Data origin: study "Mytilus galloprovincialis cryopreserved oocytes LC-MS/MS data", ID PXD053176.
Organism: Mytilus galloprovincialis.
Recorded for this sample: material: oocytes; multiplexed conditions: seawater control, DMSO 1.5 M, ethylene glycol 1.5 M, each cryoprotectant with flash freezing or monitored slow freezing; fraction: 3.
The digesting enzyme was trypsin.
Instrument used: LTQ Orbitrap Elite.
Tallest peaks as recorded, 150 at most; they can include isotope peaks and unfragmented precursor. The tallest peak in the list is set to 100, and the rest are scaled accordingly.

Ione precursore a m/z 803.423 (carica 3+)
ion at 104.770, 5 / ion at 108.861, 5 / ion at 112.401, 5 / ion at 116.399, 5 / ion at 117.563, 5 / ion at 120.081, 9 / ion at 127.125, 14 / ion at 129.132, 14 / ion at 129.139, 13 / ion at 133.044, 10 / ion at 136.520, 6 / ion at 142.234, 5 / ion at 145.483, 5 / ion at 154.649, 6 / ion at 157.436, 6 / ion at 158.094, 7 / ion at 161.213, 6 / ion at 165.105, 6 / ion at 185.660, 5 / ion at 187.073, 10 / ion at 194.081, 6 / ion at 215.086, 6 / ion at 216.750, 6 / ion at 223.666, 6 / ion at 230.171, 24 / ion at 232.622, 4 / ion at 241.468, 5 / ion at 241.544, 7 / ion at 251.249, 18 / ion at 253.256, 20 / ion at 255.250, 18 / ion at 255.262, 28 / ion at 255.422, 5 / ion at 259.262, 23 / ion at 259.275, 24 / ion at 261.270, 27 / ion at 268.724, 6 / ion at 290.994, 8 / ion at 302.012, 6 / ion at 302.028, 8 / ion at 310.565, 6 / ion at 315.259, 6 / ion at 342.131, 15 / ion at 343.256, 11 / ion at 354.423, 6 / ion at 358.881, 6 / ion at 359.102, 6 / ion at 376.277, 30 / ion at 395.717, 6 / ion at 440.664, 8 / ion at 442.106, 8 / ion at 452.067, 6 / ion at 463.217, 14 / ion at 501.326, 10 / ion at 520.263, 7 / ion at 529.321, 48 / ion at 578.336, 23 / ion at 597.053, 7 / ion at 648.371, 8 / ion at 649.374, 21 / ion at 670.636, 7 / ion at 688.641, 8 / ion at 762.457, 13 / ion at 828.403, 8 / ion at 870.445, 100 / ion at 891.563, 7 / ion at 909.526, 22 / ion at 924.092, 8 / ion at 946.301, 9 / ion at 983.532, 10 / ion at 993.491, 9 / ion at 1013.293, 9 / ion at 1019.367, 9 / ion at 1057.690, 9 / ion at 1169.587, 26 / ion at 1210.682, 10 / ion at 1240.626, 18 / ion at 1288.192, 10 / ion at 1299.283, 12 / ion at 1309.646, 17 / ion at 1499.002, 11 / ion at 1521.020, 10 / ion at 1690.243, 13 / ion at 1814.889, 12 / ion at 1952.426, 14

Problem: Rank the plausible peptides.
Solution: (tmt)-LGEPEDIADAC(cam)VFLASDK(tmt) (90%)

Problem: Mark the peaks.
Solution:
ion	m/z
y(1)	376.277
y(3)	578.336
y(4)	649.374
y(5)	762.457
y(6)	909.526
b(1)	343.256
b(3)	529.321
b(6)	870.445
b(7)	983.532
b(9)	1169.587
b(10)	1240.626
a(1)	315.259
a(3)	501.326
internal-PED	342.131
internal-C(cam)VFL	520.263
imm(F)	120.081
imm(C(cam))	133.044
intact tag	230.171
reporter	127.125
reporter	129.132
reporter	129.139